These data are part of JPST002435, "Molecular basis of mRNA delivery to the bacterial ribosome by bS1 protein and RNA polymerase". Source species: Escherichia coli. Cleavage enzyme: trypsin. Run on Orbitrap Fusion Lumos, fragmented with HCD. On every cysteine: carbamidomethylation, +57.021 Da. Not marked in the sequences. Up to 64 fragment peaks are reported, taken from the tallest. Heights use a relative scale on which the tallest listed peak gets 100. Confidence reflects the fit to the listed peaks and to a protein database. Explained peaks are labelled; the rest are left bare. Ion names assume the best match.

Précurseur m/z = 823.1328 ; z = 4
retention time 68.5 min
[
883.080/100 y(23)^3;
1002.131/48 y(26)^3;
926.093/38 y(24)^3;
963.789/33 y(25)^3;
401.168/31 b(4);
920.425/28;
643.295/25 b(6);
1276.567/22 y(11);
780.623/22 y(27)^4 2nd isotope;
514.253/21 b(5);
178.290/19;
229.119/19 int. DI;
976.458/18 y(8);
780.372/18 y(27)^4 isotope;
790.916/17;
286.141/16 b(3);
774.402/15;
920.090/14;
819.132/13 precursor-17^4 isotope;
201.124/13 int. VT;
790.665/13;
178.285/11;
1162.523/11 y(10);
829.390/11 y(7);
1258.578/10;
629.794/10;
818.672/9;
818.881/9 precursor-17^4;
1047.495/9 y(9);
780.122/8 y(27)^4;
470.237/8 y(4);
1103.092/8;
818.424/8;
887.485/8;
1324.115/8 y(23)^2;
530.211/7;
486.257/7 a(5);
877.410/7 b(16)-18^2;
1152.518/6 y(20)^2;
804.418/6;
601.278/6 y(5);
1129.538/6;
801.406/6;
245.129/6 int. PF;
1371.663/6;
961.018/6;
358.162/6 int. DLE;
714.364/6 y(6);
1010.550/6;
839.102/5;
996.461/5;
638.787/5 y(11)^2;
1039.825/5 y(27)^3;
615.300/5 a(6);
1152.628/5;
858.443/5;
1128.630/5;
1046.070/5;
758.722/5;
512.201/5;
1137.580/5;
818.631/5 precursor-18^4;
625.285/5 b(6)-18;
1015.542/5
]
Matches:
#1 GDIDLEPFVTHTMSLDEINDAFDLMHEGK (0.99)
Modifications: none | Molecular formula: C143H217N35O50S2 | Precursor error: +2.0 ppm | Matched intensity: 68% | Backbone bonds with an ion: 14 of 28 | Protein match: S-(hydroxymethyl)glutathione dehydrogenase (frmA, Q8X5J4) | Organism: Escherichia coli | Order not fixed by the main ion series: G1-D2, P7-V9, T10-I18, H26-K29